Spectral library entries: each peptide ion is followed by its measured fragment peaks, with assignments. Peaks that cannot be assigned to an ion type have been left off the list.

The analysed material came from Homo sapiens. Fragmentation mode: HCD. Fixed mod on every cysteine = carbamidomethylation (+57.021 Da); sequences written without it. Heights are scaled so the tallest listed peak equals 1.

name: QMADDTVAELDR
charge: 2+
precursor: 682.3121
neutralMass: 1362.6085
mz: [158.092,159.077,175.119,187.071,217.082,232.112,242.095,243.080,260.105,273.118,290.145,302.098,313.132,331.143,332.107,386.201,403.229,428.159,532.274,543.185,603.310,645.223,673.307,702.376,803.423,918.451,1033.479,1087.497,1104.519]
RelativeIntensity: [0.053,0.048,0.510,0.040,0.097,0.146,0.304,0.118,0.045,0.043,0.128,0.099,0.100,0.051,0.034,0.032,0.414,0.180,0.224,0.285,1.000,0.135,0.582,0.421,0.544,0.346,0.271,0.042,0.557]
assignment: ["y1-NH3","internal-AD-CO","y1","internal-AD","internal-DT","a2","b2-H2O","b2-NH3","b2","y2-NH3","y2","internal-ADD","b3-H2O","b3","internal-DDT","y3-NH3","y3","b4-H2O","y4","b5-H2O","y5","b6-NH3","precursor-H2O++","y6","y7","y8","y9","y10-NH3","y10"]
ID confidence: very high, 99%

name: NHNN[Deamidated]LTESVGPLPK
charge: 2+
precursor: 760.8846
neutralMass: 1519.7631
mz: [110.071,127.087,129.102,147.112,155.081,224.115,226.154,235.082,244.165,252.109,349.124,366.150,454.305,464.153,481.178,511.323,594.260,610.388,697.424,703.868,752.372,824.347,826.467,893.377,927.513,992.437,1010.460,1040.604,1050.433,1067.477,1155.625,1252.628,1269.667,1277.603]
RelativeIntensity: [0.178,0.115,0.264,0.144,0.117,0.105,0.158,0.396,0.982,1.000,0.108,0.092,0.108,0.099,0.173,0.359,0.120,0.073,0.169,0.246,0.442,0.085,0.156,0.078,0.314,0.132,0.075,0.177,0.081,0.193,0.364,0.070,0.713,0.155]
assignment: ["imm H","internal-GP-CO","y1-H2O","y1","internal-GP","a2","y2-H2O","b2-NH3","y2","b2","b3-NH3","b3","y4","b4-NH3","b4","y5","b5","y6","y7","y13++","precursor-NH3++","b7","y8","b8-H2O","y9","b9-H2O","b9","y10","b10-NH3","b10","y11","y12-NH3","y12","b12"]
ID confidence: very high, 99%

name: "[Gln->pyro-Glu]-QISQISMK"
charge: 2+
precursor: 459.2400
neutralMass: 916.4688
mz: [129.102,130.086,147.113,197.129,198.087,201.124,216.098,225.123,260.142,278.153,284.161,294.145,294.663,311.171,312.155,329.181,338.670,365.185,422.203,440.216,478.270,553.298,588.318,589.301,606.330,676.331,693.359]
RelativeIntensity: [0.480,0.348,0.588,0.772,0.319,0.092,0.644,0.219,0.029,0.294,0.097,0.059,0.080,0.190,0.267,0.136,0.131,1.000,0.111,0.110,0.757,0.057,0.051,0.326,0.096,0.083,0.354]
assignment: ["y1-H2O","y1-NH3","y1","a2","internal-SQ-H2O","internal-IS","internal-SQ","b2","y2-H2O","y2","a3","b3-H2O","y5-H2O++","internal-ISQ-H2O","b3","internal-ISQ","y6-NH3++","y3","b4-H2O","b4","y4","b5","y5-H2O","y5-NH3","y5","y6-NH3","y6"]
ID confidence: very high, 99%

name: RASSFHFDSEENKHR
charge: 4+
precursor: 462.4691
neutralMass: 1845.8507
mz: [110.071,120.081,156.592,175.119,263.101,269.148,277.661,312.177,333.178,343.671,402.209,417.204,433.534,440.271,450.216,457.963,458.213,458.464,474.719,507.732,509.229,518.235,521.282,549.277,554.316,572.260,572.754,573.751,581.267,582.756,647.277,649.791,658.343,683.357,686.335,899.429]
RelativeIntensity: [0.759,0.314,0.088,0.430,0.071,0.067,0.184,0.609,0.074,0.400,0.220,0.060,0.139,0.150,0.208,0.089,0.342,0.335,0.330,0.206,0.169,0.202,0.424,1.000,0.174,0.074,0.100,0.186,0.383,0.195,0.182,0.091,0.064,0.091,0.216,0.084]
assignment: ["imm H","imm F","y2++","y1","internal-FD","y4-NH3++","y4++","y2","y5-H2O++","b6++","b4","b7++","y10+++","y3","y7++","precursor-H2O++++","precursor-NH3++++","precursor-NH3++++ isotope","b8++","y8++","b9-H2O++","b9++","a5","b5","y4","y9-H2O++","y9-NH3++","b10-H2O++","y9++","b10++","b11++","y10++","a6","y5","b6","y7"]
ID confidence: very high, 99%

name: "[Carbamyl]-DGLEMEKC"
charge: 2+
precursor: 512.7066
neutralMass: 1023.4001
mz: [102.055,131.045,133.042,143.117,159.039,171.112,179.048,198.050,215.138,216.060,233.095,240.133,243.078,243.131,258.144,261.090,290.115,300.153,301.149,307.142,311.133,329.144,372.118,389.183,390.132,418.173,436.183,458.188,518.226,567.223,678.255,696.265,809.347,866.366]
RelativeIntensity: [0.253,0.407,0.098,0.299,0.468,0.161,0.451,0.070,0.085,0.696,0.147,1.000,0.141,0.086,0.242,0.167,0.065,0.108,0.254,0.912,0.201,0.320,0.095,0.081,0.141,0.178,0.329,0.169,0.039,0.670,0.424,0.942,0.036,0.246]
assignment: ["imm E","a1","imm C(cam)","internal-GL-CO","b1","internal-GL","y1","b2-H2O","internal-LE-CO","b2","internal-EM-CO","internal-EK-H2O","internal-EM-H2O","internal-LE","internal-EK","internal-EM","y2-NH3","internal-GLE","a3","y2","b3-H2O","b3","internal-EME-H2O","internal-MEK","internal-EME","y3-H2O","y3","b4","internal-EMEK","y4","y5-H2O","y5","y6","y7"]
ID confidence: very high, 99%